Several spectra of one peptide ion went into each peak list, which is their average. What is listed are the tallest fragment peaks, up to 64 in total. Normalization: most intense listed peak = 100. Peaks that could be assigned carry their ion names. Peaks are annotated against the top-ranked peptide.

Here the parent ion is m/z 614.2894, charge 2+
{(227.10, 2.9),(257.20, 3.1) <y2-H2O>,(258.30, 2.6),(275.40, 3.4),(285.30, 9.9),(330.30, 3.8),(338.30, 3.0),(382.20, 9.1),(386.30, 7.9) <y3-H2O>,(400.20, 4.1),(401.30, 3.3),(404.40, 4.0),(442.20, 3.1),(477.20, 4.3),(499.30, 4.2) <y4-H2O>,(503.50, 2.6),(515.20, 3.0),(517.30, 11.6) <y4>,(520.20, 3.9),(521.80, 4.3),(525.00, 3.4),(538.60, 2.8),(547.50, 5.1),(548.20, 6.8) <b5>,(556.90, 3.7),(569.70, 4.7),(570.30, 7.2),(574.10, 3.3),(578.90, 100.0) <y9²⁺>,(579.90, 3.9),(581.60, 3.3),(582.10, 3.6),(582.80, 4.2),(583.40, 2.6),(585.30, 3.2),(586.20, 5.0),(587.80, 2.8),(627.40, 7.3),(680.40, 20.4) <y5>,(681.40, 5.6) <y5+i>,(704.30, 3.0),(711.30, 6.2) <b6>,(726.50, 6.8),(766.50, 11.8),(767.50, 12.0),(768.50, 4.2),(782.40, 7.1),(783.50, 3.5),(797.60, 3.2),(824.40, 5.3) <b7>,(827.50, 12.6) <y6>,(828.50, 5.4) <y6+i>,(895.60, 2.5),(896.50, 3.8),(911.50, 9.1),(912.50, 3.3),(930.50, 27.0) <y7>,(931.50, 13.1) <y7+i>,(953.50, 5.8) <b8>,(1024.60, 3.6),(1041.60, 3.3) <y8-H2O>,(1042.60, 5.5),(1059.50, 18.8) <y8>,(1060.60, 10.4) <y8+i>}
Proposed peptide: APECFYIEQK
Confidence: firm, 99%
Alternative assignments: none close
Modifications: none; Matched intensity: 56%; Protein match: NADP-dependent malic enzyme (maeB, P76558)

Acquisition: The sample material stems from Escherichia coli. Fragmented by CID. Fragment m/z values are accurate only to about 0.5.